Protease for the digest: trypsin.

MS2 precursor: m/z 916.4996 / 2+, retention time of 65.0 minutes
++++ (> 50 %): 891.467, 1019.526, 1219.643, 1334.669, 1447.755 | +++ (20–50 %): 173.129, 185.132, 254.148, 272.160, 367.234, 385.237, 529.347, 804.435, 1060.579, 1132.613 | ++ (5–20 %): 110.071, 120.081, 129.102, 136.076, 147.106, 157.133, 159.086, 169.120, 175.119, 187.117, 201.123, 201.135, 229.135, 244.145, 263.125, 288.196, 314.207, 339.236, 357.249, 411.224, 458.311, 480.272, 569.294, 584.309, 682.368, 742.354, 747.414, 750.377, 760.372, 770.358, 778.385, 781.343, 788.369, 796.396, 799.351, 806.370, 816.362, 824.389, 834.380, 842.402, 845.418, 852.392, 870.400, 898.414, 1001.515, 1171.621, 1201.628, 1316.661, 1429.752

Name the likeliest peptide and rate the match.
{"LASIIDSLQSGW(+31.99)AGILR": "90%"}

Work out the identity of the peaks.
157.133 a2
173.129 int. SI-CO
175.119 y1
201.123 int. SI
254.148 b3-H2O
272.160 b3
314.207 int. SII
367.234 b4-H2O
458.311 y4
529.347 y5
747.414 y6
804.435 y7
891.467 y8
1001.515 y9-H2O
1019.526 y9
1132.613 y10
1201.628 y11-H2O
1219.643 y11
1316.661 y12-H2O
1334.669 y12
1429.752 y13-H2O
1447.755 y13

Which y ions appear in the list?
y1, y4, y5, y6, y7, y8, y9, y10, y11, y12 and y13.